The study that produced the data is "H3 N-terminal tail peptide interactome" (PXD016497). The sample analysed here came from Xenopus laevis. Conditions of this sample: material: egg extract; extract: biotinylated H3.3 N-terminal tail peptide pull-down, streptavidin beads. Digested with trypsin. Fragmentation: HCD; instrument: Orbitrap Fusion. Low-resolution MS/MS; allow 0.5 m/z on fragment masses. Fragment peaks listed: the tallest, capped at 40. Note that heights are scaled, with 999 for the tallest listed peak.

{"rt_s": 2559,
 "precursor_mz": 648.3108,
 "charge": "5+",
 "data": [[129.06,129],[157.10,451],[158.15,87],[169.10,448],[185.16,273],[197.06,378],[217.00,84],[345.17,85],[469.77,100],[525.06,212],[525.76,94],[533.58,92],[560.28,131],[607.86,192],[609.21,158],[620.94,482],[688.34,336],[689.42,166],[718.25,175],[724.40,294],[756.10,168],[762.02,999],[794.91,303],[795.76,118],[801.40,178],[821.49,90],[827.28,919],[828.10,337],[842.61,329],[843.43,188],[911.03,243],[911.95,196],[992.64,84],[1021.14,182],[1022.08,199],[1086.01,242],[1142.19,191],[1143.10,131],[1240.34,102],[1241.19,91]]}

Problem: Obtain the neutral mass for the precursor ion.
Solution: 3236.518 Da, the result of (m/z minus 1.00728) times 5.

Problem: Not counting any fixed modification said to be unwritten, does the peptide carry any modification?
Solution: No reportable modification.

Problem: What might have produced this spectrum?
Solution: {"AIMSEAGVPVIEGYHGDDQSDQHLKEQAGR": 0.99}

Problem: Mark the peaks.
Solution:
* 762.02 = y20+++
* 827.28 = y22+++
* 157.10 = a2 or y1-H2O
* 688.34 = y6
* 842.61 = y15++
* 794.91 = y21+++
* 185.16 = b2
* 911.03 = y16++
* 1022.08 = b29+++
* 607.86 = y16+++
* 1142.19 = y20++
* 1021.14 = y18++
* 801.40 = y7
* 689.42 = y6 isotope
* 560.28 = y5
* 1240.34 = y22++
* 469.77 = y8++
* 992.64 = y17++